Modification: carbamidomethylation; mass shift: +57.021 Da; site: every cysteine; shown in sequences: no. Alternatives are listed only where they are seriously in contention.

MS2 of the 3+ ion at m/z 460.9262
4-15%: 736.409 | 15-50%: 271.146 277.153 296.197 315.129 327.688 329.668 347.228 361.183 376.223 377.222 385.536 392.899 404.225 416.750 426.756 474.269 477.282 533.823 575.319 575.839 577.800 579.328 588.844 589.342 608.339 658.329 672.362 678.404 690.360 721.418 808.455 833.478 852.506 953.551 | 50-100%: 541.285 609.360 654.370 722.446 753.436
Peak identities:
ion	m/z
y4++	271.146
b3	315.129
y5++	327.688
y6++	377.222
y3	404.225
y7++	426.756
y8++	477.282
y9++	533.823
y4	541.285
y10-H2O++	588.844
y10-NH3++	589.342
y5	654.370
y6-NH3	736.409
y6	753.436
y7	852.506
y8	953.551
Best hit: GEQLTVVLHQTR
Confidence in the match: 0.99
Modified residues: none
Molecular formula: C59H101N19O19
Monoisotopic mass: 1379.7521 Da
Matched intensity: 47%
Bonds covered: 7 of 11
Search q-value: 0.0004
Order taken from the database: G1-Q3, Q10-R12

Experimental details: The sample was taken from Myxococcus xanthus. Sample conditions: material: cells; treatment: biotin 100 µM and cephalexin 35 µg/ml; time: 4 h; medium: 1% CTT liquid medium; extract: streptavidin enrichment of biotinylated proteins, on-bead tryptic digest. Peptides were generated by digestion with trypsin. Fragmentation by HCD; spectra measured on Orbitrap Exploris 480.